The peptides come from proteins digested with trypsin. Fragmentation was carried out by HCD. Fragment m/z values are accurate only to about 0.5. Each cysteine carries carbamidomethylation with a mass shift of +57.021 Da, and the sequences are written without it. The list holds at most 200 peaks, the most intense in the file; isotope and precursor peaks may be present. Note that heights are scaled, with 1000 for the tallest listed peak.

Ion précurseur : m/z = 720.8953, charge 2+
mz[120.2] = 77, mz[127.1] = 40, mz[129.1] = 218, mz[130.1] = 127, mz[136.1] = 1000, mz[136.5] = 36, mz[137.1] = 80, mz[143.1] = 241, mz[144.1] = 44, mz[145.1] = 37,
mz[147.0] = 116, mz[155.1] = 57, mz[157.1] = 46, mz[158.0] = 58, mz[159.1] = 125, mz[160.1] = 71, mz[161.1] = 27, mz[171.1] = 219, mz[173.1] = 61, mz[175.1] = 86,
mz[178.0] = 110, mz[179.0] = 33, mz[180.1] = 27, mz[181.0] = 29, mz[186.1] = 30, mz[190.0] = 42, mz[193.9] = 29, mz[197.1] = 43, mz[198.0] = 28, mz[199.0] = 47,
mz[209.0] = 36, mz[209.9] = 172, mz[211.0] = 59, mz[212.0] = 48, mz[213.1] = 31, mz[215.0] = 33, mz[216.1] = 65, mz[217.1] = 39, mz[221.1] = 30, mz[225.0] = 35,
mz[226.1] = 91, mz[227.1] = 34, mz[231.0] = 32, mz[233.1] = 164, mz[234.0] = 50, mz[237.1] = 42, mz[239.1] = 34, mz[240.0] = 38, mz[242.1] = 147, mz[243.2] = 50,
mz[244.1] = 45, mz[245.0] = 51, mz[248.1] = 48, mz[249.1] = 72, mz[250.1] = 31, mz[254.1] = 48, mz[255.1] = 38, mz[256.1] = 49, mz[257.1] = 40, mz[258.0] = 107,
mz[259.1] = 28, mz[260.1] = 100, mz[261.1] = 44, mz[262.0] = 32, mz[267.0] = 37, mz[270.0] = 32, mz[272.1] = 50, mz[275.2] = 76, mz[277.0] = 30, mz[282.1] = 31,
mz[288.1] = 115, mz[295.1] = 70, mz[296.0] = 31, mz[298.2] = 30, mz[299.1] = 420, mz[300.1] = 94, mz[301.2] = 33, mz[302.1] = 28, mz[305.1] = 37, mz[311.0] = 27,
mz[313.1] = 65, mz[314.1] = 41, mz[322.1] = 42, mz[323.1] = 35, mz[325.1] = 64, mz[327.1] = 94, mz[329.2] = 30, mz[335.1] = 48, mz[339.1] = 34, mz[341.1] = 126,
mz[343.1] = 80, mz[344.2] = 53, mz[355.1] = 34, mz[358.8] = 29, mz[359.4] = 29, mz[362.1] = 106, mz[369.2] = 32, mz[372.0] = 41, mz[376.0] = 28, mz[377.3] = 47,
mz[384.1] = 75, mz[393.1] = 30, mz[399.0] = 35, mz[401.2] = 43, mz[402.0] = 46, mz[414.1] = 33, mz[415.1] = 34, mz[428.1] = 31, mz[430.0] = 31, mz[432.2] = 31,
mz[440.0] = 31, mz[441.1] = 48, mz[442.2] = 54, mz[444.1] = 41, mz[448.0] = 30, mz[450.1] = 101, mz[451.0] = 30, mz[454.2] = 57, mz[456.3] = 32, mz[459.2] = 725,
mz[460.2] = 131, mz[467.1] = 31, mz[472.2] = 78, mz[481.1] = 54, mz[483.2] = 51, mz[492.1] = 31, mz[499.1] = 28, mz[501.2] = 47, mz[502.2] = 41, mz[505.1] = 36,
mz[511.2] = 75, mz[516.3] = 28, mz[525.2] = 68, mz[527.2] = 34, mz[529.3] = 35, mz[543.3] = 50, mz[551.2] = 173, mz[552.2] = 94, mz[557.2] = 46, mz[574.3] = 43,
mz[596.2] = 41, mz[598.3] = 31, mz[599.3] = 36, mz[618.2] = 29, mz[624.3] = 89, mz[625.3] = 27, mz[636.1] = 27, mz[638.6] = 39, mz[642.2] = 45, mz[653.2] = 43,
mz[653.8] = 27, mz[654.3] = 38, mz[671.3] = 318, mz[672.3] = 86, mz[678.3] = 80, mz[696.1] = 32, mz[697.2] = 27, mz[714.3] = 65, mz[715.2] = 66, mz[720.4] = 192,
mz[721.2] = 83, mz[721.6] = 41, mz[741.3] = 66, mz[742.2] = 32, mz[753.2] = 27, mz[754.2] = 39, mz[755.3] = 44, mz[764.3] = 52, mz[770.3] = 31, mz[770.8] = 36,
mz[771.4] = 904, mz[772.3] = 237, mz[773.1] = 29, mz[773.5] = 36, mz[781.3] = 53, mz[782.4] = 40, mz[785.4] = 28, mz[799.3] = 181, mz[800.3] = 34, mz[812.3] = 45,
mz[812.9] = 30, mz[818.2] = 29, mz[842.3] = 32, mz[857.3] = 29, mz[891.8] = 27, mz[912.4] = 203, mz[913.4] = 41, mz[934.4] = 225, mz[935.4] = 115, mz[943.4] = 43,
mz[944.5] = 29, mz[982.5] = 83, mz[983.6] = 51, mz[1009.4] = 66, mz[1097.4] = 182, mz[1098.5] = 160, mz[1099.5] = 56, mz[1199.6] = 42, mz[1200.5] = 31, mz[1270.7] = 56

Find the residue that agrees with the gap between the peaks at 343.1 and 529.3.
The difference is 186.2, which corresponds to tryptophan (W), residue mass 186.1.

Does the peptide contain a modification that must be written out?
No modification to report.

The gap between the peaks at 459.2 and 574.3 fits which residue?
The gap equals 115.1 and corresponds to aspartate (D), which has a residue mass of 115.0.

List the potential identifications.
AVATWLKPDPSQK, 0.99

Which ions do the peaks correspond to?
129.1 → y1-H2O+
143.1 → a2+
147.0 → y1+
159.1 → immonium W
171.1 → b2+
242.1 → b3+
258.0 → y2-NH3+
275.2 → y2+
327.1 → y6-H2O++
343.1 → b4+
362.1 → y3+
442.2 → y4-NH3+
459.2 → y4+
460.2 → y4+ isotope
511.2 → b5-H2O+
529.3 → b5+
574.3 → y5+
624.3 → b6-H2O+
625.3 → b6-H2O+ isotope
642.2 → b6+
671.3 → y6+
672.3 → y6+ isotope
799.3 → y7+
800.3 → y7+ isotope
912.4 → y8+
913.4 → y8+ isotope
982.5 → b9+
983.6 → b9+ isotope
1199.6 → y10+
1200.5 → y10+ isotope
1270.7 → y11+

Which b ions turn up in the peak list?
b2, b3, b4, b5, b6 and b9.